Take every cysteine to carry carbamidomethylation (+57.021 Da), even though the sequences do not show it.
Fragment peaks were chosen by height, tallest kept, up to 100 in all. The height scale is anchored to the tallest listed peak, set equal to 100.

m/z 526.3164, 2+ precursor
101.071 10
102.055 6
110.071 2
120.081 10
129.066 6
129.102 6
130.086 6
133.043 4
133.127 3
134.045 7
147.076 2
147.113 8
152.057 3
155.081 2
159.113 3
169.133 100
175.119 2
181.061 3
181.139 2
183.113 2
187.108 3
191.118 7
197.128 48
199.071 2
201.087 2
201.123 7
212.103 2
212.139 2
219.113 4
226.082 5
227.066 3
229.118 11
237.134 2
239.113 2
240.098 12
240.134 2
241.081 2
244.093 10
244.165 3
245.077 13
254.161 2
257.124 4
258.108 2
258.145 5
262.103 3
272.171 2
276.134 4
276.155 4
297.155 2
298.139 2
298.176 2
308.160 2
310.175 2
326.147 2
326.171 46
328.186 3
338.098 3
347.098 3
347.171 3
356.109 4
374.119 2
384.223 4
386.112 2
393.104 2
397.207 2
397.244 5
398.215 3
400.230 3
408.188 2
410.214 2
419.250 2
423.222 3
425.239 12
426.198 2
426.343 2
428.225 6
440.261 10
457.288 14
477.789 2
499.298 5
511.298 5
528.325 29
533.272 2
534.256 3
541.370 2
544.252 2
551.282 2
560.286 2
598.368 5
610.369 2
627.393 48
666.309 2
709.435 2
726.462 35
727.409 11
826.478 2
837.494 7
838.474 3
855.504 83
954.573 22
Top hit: PVEVVAPRGK (confident, 99%)
Calculated monoisotopic mass: 1050.6186 Da
Explained intensity: 68%
Protein's organism: Homo sapiens
Identified fragments:
mz,ion
169.133,a(2)
855.504,y(8)
197.128,b(2)
627.393,y(6)
326.171,b(3)
726.462,y(7)
528.325,y(5)
954.573,y(9)
457.288,y(4)
425.239,b(4)
229.118,internal-VE
440.261,y(4)-NH3
147.113,y(1)
837.494,y(8)-H2O
201.123,internal-VE-CO
102.055,imm. E
130.086,y(1)-NH3
129.102,y(1)-H2O
511.298,y(5)-NH3
397.244,a(4)
328.186,internal-VEV
838.474,y(8)-NH3
187.108,y(2)-NH3
298.176,a(3)
308.160,b(3)-H2O
419.250,y(8)-H2O++
477.789,y(9)++
254.161,internal-PR
310.175,internal-VEV-H2O
709.435,y(7)-NH3
610.369,y(6)-NH3

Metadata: The sample material stems from Homo sapiens. Experimental condition: material: T lymphocyte nuclei; extract: TiO2 phosphopeptide enrichment; silac mix: resting vs IL-2 stimulated 5 min. Ions fragmented via HCD.